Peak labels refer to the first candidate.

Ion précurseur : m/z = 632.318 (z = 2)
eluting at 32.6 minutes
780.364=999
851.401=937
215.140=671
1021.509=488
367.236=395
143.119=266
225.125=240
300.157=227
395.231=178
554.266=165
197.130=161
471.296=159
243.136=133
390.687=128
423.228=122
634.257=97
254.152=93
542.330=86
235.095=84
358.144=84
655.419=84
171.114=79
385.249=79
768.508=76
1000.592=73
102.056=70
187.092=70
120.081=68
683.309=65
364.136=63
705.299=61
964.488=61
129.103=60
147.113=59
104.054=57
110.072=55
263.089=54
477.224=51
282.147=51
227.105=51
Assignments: 147.113 y(1), 423.228 y(3), 554.266 y(4), 683.309 y(5), 780.364 y(6), 390.687 y(6)^2, 851.401 y(7), 964.488 y(8), 1021.509 y(9), 243.136 b(2), 300.157 b(3), 129.103 y(1)-H2O, 225.125 b(2)-H2O, 282.147 b(3)-H2O, 395.231 b(4)-H2O, 102.056 a(1), 215.140 a(2), 143.119 internal LG-CO, 171.114 internal LG, 227.105 internal PE, 358.144 internal PEM, 634.257 internal PEMFE, 104.054 immonium M, 120.081 immonium F
ID: ELGIAPEMFEK
Assignment confidence: 0.90
Modifications: none
Formula: C57H90N12O18S
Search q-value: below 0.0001
Precursor neutral mass: 1262.621 Da

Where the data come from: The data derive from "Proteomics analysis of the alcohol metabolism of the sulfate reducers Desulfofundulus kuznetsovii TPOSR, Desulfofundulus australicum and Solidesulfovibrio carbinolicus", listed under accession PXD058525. Sample details: material: cells; genotype: wild type; treatment: electron donor: methanol; dose: 20 mM; medium: sulfate basal medium with cobalt and vitamin B12; time: mid-exponential phase. Enzymatic digestion was performed using trypsin. Spectra were recorded on Orbitrap Exploris 480 using HCD fragmentation.